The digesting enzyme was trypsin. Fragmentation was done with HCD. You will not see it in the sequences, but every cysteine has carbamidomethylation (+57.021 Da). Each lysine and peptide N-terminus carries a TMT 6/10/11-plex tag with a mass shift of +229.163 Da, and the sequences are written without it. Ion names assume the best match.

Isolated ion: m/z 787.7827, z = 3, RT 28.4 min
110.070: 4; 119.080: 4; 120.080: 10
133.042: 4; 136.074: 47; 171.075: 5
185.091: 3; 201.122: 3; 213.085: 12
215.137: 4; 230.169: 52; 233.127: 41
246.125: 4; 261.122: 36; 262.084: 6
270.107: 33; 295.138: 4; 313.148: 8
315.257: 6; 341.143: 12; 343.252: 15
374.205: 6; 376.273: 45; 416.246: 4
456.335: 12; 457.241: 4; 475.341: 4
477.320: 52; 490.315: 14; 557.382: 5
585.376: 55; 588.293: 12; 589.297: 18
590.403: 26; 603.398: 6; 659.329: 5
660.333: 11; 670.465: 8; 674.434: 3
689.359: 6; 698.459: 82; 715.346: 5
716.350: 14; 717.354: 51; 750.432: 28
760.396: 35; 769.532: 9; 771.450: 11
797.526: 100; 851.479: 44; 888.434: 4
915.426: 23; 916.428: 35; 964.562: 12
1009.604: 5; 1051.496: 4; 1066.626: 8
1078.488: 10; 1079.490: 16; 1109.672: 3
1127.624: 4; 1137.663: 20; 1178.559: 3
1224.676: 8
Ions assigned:
y1	376.273
y2	477.320
y3	590.403
y4	750.432
y5	851.479
y6	964.562
y7	1127.624
y8	1224.676
b1	343.252
b2	456.335
b3	585.376
b4	698.459
b5	797.526
b7	1009.604
b8	1066.626
b9	1137.663
a1	315.257
a3	557.382
a4	670.465
a5	769.532
a9	1109.672
PD-CO internal	185.091
PD internal	213.085
IT internal	215.137
PY-CO internal	233.127
PY internal	261.122
TC internal	262.084
PDG internal	270.107
PDGA internal	341.143
PYI internal	374.205
imm C(cam)	133.042
imm Y	136.074
cleaved tag	230.169
Rank 1: IIELVPDGAPYITCITK (99%)
PTMs: only the fixed ones; Chemical formula: C103[13C]8H183N21[15N]2O30S; Theoretical neutral mass: 2360.3431 Da; Matched intensity: 70%; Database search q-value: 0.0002; Order taken from the database: P6-D7